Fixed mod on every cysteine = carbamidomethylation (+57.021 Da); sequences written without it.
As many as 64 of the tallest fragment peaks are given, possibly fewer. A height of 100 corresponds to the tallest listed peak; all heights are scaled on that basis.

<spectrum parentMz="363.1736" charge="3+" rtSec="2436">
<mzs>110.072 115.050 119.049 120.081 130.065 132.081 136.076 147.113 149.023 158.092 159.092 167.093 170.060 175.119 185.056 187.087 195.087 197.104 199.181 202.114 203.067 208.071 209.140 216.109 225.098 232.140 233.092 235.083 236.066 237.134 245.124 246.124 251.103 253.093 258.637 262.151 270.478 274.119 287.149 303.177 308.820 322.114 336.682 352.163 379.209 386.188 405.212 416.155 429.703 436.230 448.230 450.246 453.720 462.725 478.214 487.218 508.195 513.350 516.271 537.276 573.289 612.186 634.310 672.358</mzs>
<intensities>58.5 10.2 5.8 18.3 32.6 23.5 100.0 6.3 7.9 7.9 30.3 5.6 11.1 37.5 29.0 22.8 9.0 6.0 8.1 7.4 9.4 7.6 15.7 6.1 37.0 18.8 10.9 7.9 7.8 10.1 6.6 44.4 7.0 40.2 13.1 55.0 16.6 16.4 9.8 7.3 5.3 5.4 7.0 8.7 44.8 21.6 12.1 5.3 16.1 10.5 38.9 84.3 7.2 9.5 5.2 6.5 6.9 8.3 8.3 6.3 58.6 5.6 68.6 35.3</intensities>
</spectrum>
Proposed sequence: YDHVGHFGR
P(correct): 99%
Modifications: none | Theoretical neutral mass: 1086.4995 Da | Precursor mass error: -0.5 ppm | Matched intensity: 38% | Backbone bonds with an ion: 8 of 8 | Protein match: Solute carrier family 22 member 16 (SLC22A16, Q86VW1) | Position in protein: 10-18 | Species: Homo sapiens | Order taken from the database: none
Peaks accounted for: 110.072 -> imm. H | 120.081 -> imm. F | 136.076 -> imm. Y | 158.092 -> y1-NH3 | 175.119 -> y1 | 232.140 -> y2 | 251.103 -> a2 | 258.637 -> y4(2+) | 270.478 -> y7(3+) | 287.149 -> y5(2+) | 308.820 -> y8(3+) | 336.682 -> y6(2+) | 352.163 -> DHV internal | 379.209 -> y3 | 405.212 -> y7(2+) | 416.155 -> b3 | 453.720 -> y8-H2O(2+) | 462.725 -> y8(2+) | 516.271 -> y4 | 573.289 -> y5 | 672.358 -> y6

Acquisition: The sample was taken from Homo sapiens. MS/MS fragmentation: HCD.